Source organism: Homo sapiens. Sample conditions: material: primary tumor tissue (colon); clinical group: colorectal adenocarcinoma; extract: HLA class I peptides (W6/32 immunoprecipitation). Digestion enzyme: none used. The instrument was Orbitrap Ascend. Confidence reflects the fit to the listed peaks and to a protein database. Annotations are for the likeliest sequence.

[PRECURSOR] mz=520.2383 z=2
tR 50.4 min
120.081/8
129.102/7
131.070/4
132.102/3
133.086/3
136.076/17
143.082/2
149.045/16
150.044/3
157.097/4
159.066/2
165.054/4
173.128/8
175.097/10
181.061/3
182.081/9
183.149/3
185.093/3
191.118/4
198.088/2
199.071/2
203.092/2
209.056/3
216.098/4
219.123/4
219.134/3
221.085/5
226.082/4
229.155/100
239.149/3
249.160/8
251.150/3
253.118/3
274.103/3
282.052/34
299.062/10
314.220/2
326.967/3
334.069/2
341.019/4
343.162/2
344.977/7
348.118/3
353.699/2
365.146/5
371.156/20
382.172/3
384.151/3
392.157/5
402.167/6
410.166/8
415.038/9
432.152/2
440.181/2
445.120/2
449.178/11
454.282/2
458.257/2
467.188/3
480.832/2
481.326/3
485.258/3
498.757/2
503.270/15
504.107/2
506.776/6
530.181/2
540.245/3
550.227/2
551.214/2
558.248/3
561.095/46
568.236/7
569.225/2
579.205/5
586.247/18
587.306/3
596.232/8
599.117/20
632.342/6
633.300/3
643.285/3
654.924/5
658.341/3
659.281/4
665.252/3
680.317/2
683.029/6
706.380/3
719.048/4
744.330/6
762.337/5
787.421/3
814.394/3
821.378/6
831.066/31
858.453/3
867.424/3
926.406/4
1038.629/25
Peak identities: y_1 +L (132.102); y_2 +P (229.155); y_8 (814.394); b_2 +[-17.0265]-QN (226.082); b_4 +PS (410.166); b_5 +G (467.188); b_6 +E (596.232); b_2-NH3 (209.056); b_4-H2O (392.157); b_5-H2O (449.178); b_6-NH3 (579.205); b_7-H2O (665.252); a_2 (198.088); a_4 (382.172); a_6 (568.236); int SGE (274.103); int PSGE (371.156); int PSGESQ (586.247)
Assignment: [-17.0265]-QNPSGESQPL
Assignment confidence: confident, 99%
Mods: cyclisation to pyroglutamate on the N-terminus
Precursor mass error: +0.2 ppm
Cleavages seen: 6 of 9
Protein's organism: Homo sapiens
Observed mass: 1038.462 Da
Order not shown by the fragments: Q1-N2, P3-S4, S7-Q8